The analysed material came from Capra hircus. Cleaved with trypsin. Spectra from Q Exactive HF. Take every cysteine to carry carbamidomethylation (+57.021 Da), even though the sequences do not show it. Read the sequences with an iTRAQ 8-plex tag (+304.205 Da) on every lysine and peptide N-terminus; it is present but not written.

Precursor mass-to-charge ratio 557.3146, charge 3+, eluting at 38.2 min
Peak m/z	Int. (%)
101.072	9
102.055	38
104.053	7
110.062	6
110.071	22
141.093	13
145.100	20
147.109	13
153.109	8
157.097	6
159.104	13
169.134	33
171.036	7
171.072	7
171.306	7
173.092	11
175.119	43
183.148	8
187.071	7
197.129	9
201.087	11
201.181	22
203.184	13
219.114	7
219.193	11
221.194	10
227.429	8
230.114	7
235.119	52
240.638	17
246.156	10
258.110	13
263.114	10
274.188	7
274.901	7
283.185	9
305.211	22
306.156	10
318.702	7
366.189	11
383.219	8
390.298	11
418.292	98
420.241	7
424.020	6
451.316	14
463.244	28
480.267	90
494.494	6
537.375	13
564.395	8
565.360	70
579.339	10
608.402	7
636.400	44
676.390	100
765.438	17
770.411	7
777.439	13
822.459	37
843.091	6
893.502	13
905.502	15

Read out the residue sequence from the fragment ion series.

Precursor (3+) at m/z 557.3146: neutral mass 1668.922 Da.

y series, C-terminal residue first, counted from water plus a proton (19.018):
y1 175.119: +156.101 = R
y2 246.156: +71.037 = A
y3 383.219: +137.063 = H
y4 480.267: +97.048 = P
y5 579.339: +99.072 = V
y6 676.390: +97.051 = P
y7 777.439: +101.049 = T
y? 905.502: +128.063 = a gap that could be Q, or A + G
Delta mass, final y ion to intact peptide (MH+): 764.43 = a stretch of undetermined residues

The b ladder begins at 1.007 (a proton) and is read from the N-terminus:
b1 418.292: +417.285 = L/I with the terminal +304.21
b2 565.360: +147.068 = F
b3 636.400: +71.040 = A
b4 765.438: +129.038 = E
b5 822.459: +57.021 = G
b6 893.502: +71.043 = A

Answer: the peptide is LFAEGATPVPHAR, with calculated mass 1668.925 Da. These steps cannot tell L from I.

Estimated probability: 99%
Identified fragments:
mz,ion
676.390,y6
418.292,b1
480.267,y4
565.360,b2
235.119,PH internal
636.400,b3
175.119,y1
102.055,immonium E
822.459,b5
169.134,PV-28 internal
463.244,y4-17
110.071,immonium H
305.211,intact tag
765.438,b4
240.638,y4^2
905.502,y9
893.502,b6
537.375,a2
258.110,AEG internal
777.439,y7
173.092,AT internal
201.087,AE internal
366.189,y3-17
390.298,a1
306.156,PHA internal
579.339,y5
246.156,y2
197.129,PV internal
383.219,y3
608.402,a3
219.114,FA internal
230.114,GAT internal
187.071,EG internal